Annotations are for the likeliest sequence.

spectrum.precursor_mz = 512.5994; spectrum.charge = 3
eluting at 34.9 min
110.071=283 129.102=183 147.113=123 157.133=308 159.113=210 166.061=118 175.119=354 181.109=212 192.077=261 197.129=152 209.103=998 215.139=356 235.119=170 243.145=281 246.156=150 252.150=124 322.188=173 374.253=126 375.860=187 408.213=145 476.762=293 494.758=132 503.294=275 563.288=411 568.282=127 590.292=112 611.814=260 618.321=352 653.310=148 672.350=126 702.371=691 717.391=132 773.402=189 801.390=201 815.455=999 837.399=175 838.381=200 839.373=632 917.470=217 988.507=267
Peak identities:
| m/z | ion |
|---|---|
| 175.119 | y1 +R |
| 246.156 | y2 +A |
| 374.253 | y3 +K |
| 503.294 | y4 +E |
| 252.150 | y4²⁺ |
| 618.321 | y5 +D |
| 717.391 | y6 +V |
| 917.470 | y8 +AE |
| 988.507 | y9 +A |
| 494.758 | y9²⁺ |
| 563.288 | y10²⁺ +H |
| 611.814 | y11²⁺ +P |
| 408.213 | y11³⁺ |
| 243.145 | y4-H2O²⁺ |
| 672.350 | b7-H2O |
| 801.390 | b8-H2O |
| 215.139 | a2 |
| 110.071 | imm H |
Call: EIAPHAAEVDEKAR
Estimated confidence: almost certain
PTMs: none; Calculated monoisotopic mass: 1534.7740 Da; Mass error: +1.6 ppm; Bond coverage: 10 of 13; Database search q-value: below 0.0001; Species: Mycobacterium tuberculosis; Neutral mass: 1534.776 Da; Order not shown by the fragments: E1-A3, A7-E8

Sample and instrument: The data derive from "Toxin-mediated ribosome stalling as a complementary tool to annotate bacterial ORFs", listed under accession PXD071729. The sample was taken from Mycobacterium tuberculosis H37Rv. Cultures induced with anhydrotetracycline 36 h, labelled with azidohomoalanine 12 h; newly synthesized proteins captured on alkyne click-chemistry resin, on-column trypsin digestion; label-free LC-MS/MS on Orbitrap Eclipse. The peptides result from digestion with trypsin. Acquisition was done on Orbitrap Eclipse.